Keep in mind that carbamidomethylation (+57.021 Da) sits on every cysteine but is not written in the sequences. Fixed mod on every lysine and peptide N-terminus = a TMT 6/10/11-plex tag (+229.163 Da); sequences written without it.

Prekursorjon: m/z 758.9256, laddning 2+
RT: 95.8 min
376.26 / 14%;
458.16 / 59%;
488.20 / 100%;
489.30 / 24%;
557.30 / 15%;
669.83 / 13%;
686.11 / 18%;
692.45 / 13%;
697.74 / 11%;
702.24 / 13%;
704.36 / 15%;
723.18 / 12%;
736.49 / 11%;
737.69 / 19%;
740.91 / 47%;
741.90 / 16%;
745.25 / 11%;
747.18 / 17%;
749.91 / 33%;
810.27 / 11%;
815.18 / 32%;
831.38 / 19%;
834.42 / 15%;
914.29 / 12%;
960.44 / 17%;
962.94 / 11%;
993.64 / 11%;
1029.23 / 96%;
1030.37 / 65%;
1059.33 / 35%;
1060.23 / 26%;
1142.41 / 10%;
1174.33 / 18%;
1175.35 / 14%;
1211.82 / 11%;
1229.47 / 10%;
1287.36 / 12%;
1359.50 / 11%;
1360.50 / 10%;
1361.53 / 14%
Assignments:
* 488.20 = y4
* 702.24 = y6
* 831.38 = y7
* 960.44 = y8
* 1059.33 = y9
* 1174.33 = y10
* 458.16 = b2
* 557.30 = b3
* 686.11 = b4
* 815.18 = b5
* 914.29 = b6
* 1029.23 = b7
* 1142.41 = b8
* 1229.47 = b9
* 749.91 = parent-18(2+)
* 489.30 = y4 isotope
* 1030.37 = b7 isotope
* 1060.23 = y9 isotope
* 1175.35 = y10 isotope
Best candidate: LDVEEVDLSLR [0.99]
Formula: C63[13C]4H114N15[15N]O23; Monoisotopic mass: 1515.8347 Da; Precursor mass error: +1.3 ppm; Matched intensity: 67%; Source protein: Gem-associated protein 4 (GEMIN4, P57678); Protein positions: 662-672; Species: Homo sapiens; Observed mass: 1515.837 Da

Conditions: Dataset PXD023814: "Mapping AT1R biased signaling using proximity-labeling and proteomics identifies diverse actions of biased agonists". The sample originates from Homo sapiens. The study maps proteins near the angiotensin II type 1 receptor (AT1R) after stimulation with six ligands of different bias (full agonist, partial agonist, G protein-biased and beta-arrestin-biased agonists) at 90 s, 10 min and 60 min, using APEX peroxidase proximity labeling in receptor-overexpressing cells. Biotinylated proteins were enriched and quantified by multiplexed TMT proteomics, with four independent experiments per time point. Experimental condition: material: cells (streptavidin-enriched proximity-labeled proteins); genotype: doxycycline-inducible AT1R-APEX overexpression; extract: biotin-streptavidin enrichment; method: TMT multiplexed labeling, Orbitrap. Digestion enzyme: trypsin. Fragmented by CID. The fragment scans are low resolution (about ±0.5 m/z).